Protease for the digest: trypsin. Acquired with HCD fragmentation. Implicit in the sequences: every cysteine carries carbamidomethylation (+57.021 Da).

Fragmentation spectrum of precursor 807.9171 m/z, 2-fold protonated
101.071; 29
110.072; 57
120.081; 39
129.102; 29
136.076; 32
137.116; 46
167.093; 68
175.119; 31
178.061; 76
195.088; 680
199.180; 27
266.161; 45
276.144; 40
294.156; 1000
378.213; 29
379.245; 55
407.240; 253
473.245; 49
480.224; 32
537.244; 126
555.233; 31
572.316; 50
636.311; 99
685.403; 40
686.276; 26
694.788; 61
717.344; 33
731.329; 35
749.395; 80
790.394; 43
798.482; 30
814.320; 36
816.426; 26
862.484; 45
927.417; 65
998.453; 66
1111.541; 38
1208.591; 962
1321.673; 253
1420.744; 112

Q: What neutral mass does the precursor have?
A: 1613.820 Da, found by subtracting 1.00728 from the m/z and multiplying the difference by 2.

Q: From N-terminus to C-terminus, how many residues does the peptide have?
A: It contains 14 residues.

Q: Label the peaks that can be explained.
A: 101.071 Q immonium, 110.072 H immonium, 136.076 Y immonium, 167.093 a2, 175.119 y1, 195.088 b2, 266.161 a3, 276.144 b3-H2O, 294.156 b3, 379.245 a4, 407.240 b4, 555.233 y4, 686.276 y5, 927.417 y7, 998.453 y8, 1111.541 y9, 1208.591 y10, 1321.673 y11, 1420.744 y12

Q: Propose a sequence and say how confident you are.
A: GHVLPLALQMYGCR
Reliability: confident, 99%
Alternative assignments: none

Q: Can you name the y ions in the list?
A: y1, y4, y5, y7, y8, y9, y10, y11 and y12.

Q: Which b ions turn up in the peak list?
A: b2, b3 and b4.

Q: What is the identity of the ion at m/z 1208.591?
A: Peak m/z 1208.591 -> y10: the last 10 residues (PLALQMYGCR), charge 1+.